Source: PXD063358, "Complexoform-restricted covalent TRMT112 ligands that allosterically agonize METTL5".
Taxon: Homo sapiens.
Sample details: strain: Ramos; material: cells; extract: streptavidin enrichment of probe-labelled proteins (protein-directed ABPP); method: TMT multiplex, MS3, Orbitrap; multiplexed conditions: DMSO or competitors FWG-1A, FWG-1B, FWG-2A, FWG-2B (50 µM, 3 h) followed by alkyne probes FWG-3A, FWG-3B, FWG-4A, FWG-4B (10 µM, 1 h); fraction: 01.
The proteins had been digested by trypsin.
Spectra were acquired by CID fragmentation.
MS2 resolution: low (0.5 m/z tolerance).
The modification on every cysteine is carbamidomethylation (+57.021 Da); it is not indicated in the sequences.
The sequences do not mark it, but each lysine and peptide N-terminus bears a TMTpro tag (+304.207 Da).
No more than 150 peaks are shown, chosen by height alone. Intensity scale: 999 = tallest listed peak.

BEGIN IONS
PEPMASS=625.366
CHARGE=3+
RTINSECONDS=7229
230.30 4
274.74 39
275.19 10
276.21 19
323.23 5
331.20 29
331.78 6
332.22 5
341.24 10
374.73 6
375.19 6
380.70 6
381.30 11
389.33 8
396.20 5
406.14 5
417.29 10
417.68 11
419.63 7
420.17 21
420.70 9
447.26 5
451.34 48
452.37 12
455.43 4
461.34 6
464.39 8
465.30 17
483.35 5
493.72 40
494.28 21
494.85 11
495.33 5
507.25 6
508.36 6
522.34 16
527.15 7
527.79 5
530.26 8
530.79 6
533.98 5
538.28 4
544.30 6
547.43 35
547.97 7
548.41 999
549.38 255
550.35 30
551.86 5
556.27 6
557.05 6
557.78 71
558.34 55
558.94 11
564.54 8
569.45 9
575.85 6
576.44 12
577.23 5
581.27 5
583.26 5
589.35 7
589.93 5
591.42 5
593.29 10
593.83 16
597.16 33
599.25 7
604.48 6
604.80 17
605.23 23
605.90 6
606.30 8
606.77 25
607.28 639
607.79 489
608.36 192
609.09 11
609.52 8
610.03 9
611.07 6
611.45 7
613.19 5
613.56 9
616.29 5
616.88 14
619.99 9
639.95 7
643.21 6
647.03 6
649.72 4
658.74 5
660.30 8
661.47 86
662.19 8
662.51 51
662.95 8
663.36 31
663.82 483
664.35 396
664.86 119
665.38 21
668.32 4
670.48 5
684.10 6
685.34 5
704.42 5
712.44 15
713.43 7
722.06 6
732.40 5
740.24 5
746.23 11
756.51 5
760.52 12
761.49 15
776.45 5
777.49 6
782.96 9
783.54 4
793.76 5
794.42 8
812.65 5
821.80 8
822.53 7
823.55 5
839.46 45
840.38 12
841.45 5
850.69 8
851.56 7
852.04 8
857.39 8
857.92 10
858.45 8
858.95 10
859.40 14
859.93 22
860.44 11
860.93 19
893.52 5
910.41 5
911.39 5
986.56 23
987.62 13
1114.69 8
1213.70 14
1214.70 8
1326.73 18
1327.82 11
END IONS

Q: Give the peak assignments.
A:
- y1, 451.34
- y2, 548.41
- y2^2+, 274.74
- y3, 661.47
- y3^2+, 331.20
- b4, 839.46
- b5, 986.56
- b5^2+, 493.72
- b6^2+, 557.78
- b7^2+, 607.28
- b8^2+, 663.82
- y1 M+1, 452.37
- y2 M+1, 549.38
- b4 M+1, 840.38
- b5 M+1, 987.62

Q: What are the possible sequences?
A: FQCVFQVLPK - 99%

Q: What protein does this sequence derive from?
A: ATR-interacting protein (ATRIP, Q8WXE1), residues 583 to 592.

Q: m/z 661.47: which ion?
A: mz=661.47; ion=y3; description=the last 3 residues (LPK), charge 1+